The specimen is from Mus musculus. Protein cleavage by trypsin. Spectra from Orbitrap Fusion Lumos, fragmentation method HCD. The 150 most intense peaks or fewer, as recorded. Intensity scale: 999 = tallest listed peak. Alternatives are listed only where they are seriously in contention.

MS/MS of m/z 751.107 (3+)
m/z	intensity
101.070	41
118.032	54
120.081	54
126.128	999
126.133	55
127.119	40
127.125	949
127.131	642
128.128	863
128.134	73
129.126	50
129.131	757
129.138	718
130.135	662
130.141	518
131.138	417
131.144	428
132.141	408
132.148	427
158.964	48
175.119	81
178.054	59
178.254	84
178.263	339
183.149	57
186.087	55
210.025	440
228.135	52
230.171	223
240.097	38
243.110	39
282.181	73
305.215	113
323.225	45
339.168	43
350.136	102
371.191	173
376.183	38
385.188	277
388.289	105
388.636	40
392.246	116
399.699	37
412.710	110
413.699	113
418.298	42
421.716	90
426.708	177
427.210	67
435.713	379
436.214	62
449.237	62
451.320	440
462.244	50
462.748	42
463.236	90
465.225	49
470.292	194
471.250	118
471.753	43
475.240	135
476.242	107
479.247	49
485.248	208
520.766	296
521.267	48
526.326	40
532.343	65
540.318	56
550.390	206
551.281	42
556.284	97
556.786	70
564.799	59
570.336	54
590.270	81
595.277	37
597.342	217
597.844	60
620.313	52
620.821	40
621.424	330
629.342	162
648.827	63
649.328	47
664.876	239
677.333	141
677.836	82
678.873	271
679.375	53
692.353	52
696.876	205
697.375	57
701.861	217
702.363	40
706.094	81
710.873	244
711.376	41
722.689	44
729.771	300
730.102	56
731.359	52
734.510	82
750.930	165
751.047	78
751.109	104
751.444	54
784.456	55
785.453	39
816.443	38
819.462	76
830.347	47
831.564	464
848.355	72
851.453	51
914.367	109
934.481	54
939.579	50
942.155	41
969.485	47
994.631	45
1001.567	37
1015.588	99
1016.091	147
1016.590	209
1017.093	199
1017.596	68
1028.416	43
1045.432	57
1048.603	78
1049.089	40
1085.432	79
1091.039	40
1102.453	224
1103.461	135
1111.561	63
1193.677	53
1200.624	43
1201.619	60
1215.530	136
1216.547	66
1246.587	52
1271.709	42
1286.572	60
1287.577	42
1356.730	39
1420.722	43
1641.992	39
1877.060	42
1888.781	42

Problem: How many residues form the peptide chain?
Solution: 12 residues in total.

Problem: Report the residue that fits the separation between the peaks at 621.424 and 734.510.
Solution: The spacing comes out at 113.086. That corresponds to leucine or isoleucine (L/I), residue mass 113.084.

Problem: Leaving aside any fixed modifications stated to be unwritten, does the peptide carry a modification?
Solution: Yes. Modification entry: a TMTpro tag on the N-terminus, a TMTpro tag on K2, oxidation on M5 and a TMTpro tag on K12.

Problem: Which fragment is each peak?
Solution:
- y1 +K[TMTpro], 451.320
- y2 +V, 550.390
- y3 +A, 621.424
- y4 +I, 734.510
- y5 +P, 831.564
- y6 +Y, 994.631
- b1 +[TMTpro]-S, 392.246
- b3 +K[TMTpro]D, 939.579
- b3 2+, 470.292
- b6 2+ +GM[Oxidation]N, 629.342
- b7 2+ +Y, 710.873
- b10 2+ +PIA, 851.453
- b6-CH4SO, 1193.677
- b7-H2O 2+, 701.861
- precursor-CH4SO 3+, 729.771
- internal-PIA, 282.181
- intact tag, 305.215
- reporter ion, 126.128
- reporter ion, 126.133
- reporter ion, 127.119
- reporter ion, 127.125
- reporter ion, 127.131
- reporter ion, 128.128
- reporter ion, 128.134
- reporter ion, 129.126
- reporter ion, 129.131
- reporter ion, 129.138
- reporter ion, 130.135
- reporter ion, 130.141
- reporter ion, 131.138
- reporter ion, 131.144
- reporter ion, 132.141
- reporter ion, 132.148
- b7-H2O 2+ isotope, 702.363
- b7 2+ isotope, 711.376
- precursor-CH4SO 3+ isotope, 730.102

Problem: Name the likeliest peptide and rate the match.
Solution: [TMTpro]-SK[TMTpro]DGM[Oxidation]NYPIAVK[TMTpro]
Est. probability: 99%
Close rivals: none found

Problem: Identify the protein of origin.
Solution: L-2-hydroxyglutarate dehydrogenase, mitochondrial (L2hgdh, Q91YP0), residues 233 to 244.

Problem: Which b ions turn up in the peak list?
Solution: b1, b3, b6, b7 and b10.

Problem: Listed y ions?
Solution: y1, y2, y3, y4, y5 and y6.

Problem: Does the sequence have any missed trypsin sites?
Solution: Yes; the enzyme missed 1, after K2.